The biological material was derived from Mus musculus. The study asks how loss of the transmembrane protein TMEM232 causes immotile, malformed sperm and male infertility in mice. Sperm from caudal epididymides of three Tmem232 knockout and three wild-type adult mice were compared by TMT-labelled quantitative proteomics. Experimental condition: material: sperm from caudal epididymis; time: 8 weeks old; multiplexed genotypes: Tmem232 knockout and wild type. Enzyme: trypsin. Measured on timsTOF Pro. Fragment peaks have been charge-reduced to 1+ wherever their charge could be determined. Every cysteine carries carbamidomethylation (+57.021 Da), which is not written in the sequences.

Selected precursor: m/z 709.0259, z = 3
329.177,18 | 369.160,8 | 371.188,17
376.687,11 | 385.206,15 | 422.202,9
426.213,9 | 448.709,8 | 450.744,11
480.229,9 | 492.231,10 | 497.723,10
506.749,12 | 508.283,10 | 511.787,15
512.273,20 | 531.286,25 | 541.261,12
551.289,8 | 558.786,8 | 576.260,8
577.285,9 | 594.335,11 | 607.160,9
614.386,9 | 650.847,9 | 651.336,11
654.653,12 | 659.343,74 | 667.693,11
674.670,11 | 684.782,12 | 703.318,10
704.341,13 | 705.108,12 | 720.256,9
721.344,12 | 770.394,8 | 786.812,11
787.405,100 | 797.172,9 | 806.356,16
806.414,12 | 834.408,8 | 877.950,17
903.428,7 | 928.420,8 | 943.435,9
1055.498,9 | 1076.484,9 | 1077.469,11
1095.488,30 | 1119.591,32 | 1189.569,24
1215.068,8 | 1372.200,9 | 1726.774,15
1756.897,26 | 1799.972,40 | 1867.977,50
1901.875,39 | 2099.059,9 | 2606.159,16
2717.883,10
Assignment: EQLTEHLCTIIQQNELR
Probability correct: 0.90
Other contenders: none
Modifications: only the fixed ones
Precursor mass error: -3.5 ppm
Explained intensity: 36%
Bond coverage: 7 of 16
Protein: RAB6-interacting golgin (Gorab, Q8BRM2)
Taxon: Mus musculus
Stretches of unproven order: E1-Q2, T4-L7, C8-I10, N14-R17
Fragment ions:
329.177,18 = none | 369.160,8 = none | 371.188,17 = b3
376.687,11 = none | 385.206,15 = y6-H2O²⁺ | 422.202,9 = none
426.213,9 = b7²⁺ | 448.709,8 = none | 450.744,11 = y7²⁺
480.229,9 = none | 492.231,10 = none | 497.723,10 = b8-NH3²⁺
506.749,12 = none | 508.283,10 = none | 511.787,15 = none
512.273,20 = none | 531.286,25 = y4 | 541.261,12 = none
551.289,8 = none | 558.786,8 = none | 576.260,8 = none
577.285,9 = none | 594.335,11 = none | 607.160,9 = none
614.386,9 = none | 650.847,9 = none | 651.336,11 = none
654.653,12 = none | 659.343,74 = y5 | 667.693,11 = none
674.670,11 = none | 684.782,12 = none | 703.318,10 = none
704.341,13 = none | 705.108,12 = none | 720.256,9 = none
721.344,12 = none | 770.394,8 = y6-NH3 | 786.812,11 = none
787.405,100 = y6 | 797.172,9 = none | 806.356,16 = none
806.414,12 = none | 834.408,8 = b7-NH3 | 877.950,17 = y14²⁺
903.428,7 = none | 928.420,8 = none | 943.435,9 = none
1055.498,9 = none | 1076.484,9 = none | 1077.469,11 = none
1095.488,30 = b9-NH3 | 1119.591,32 = none | 1189.569,24 = none
1215.068,8 = none | 1372.200,9 = none | 1726.774,15 = none
1756.897,26 = none | 1799.972,40 = none | 1867.977,50 = y15
1901.875,39 = none | 2099.059,9 = none | 2606.159,16 = none
2717.883,10 = none